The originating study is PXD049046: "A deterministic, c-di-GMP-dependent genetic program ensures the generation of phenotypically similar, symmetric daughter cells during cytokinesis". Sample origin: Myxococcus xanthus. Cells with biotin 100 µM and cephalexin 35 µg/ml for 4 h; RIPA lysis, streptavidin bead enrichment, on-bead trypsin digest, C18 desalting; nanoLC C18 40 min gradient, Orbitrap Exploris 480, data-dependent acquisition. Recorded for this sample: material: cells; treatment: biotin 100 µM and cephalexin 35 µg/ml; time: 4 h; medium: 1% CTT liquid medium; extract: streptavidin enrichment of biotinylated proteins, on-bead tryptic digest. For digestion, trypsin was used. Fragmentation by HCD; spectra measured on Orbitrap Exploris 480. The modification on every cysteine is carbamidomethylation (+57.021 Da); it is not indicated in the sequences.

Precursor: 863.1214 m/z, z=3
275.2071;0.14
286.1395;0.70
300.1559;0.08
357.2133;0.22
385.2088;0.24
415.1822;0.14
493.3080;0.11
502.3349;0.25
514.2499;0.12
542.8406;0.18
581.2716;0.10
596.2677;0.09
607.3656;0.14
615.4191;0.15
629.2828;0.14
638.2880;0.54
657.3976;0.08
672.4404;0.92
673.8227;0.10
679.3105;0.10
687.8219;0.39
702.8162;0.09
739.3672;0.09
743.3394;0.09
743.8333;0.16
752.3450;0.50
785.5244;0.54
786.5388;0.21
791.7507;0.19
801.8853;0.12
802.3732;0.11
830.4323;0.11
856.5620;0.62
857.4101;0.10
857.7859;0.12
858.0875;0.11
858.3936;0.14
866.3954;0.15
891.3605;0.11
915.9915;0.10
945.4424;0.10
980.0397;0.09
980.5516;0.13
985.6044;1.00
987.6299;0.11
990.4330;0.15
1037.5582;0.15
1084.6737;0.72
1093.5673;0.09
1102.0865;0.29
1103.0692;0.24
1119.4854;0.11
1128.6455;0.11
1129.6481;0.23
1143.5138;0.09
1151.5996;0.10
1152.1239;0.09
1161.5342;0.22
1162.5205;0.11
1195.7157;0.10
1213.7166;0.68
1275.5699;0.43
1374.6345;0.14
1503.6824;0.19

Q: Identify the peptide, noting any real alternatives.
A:
  VDAVEDKTSSENVEVEALGINLKK (high, 99%)

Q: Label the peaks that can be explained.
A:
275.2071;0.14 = y2+
286.1395;0.70 = b3+
300.1559;0.08 = int AVE
357.2133;0.22 = a4+
385.2088;0.24 = b4+
415.1822;0.14 = int DAVE
493.3080;0.11 = y9++
502.3349;0.25 = y4+
514.2499;0.12 = b5+
542.8406;0.18 = y10++
581.2716;0.10 = b11++
596.2677;0.09 = none
607.3656;0.14 = y11++
615.4191;0.15 = y5+
629.2828;0.14 = b6+
638.2880;0.54 = b12++
657.3976;0.08 = none
672.4404;0.92 = y6+
673.8227;0.10 = none
679.3105;0.10 = b13-NH3++
687.8219;0.39 = b13++
702.8162;0.09 = none
739.3672;0.09 = b7-H2O+
743.3394;0.09 = b14-H2O++
743.8333;0.16 = b14-NH3++
752.3450;0.50 = b14++
785.5244;0.54 = y7+
786.5388;0.21 = none
791.7507;0.19 = y22+++
801.8853;0.12 = b15++
802.3732;0.11 = none
830.4323;0.11 = none
856.5620;0.62 = y8+
857.4101;0.10 = none
857.7859;0.12 = none
858.0875;0.11 = none
858.3936;0.14 = none
866.3954;0.15 = b16++
891.3605;0.11 = none
915.9915;0.10 = y17++
945.4424;0.10 = b9+
980.0397;0.09 = y18++
980.5516;0.13 = none
985.6044;1.00 = y9+
987.6299;0.11 = none
990.4330;0.15 = none
1037.5582;0.15 = y19++
1084.6737;0.72 = y10+
1093.5673;0.09 = y20-NH3++
1102.0865;0.29 = y20++
1103.0692;0.24 = none
1119.4854;0.11 = none
1128.6455;0.11 = none
1129.6481;0.23 = none
1143.5138;0.09 = b11-H2O+
1151.5996;0.10 = y21++
1152.1239;0.09 = none
1161.5342;0.22 = b11+
1162.5205;0.11 = none
1195.7157;0.10 = y11-H2O+
1213.7166;0.68 = y11+
1275.5699;0.43 = b12+
1374.6345;0.14 = b13+
1503.6824;0.19 = b14+